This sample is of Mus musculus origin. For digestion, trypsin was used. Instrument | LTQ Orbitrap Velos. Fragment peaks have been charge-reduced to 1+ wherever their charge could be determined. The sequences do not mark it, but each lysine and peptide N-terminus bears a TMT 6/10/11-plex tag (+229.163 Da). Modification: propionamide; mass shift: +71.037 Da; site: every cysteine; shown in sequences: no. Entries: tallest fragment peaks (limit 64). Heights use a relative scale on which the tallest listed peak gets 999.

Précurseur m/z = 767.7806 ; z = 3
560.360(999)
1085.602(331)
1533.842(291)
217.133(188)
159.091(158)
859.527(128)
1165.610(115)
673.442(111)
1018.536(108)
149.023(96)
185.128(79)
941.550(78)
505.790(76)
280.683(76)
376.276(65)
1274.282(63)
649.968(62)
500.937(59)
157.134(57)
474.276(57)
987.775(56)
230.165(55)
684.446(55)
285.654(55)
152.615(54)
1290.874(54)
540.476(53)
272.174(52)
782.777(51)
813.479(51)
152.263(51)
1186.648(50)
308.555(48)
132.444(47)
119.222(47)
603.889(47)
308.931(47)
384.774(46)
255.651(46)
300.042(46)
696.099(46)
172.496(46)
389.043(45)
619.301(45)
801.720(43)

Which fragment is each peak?
376.28 y1
560.36 y3
280.68 y3++
673.44 y4
859.53 y5
684.45 b4
941.55 b6
1085.60 b8
159.09 imm W

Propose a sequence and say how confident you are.
LVIEEQSGPFIWIPSK (high, 99%)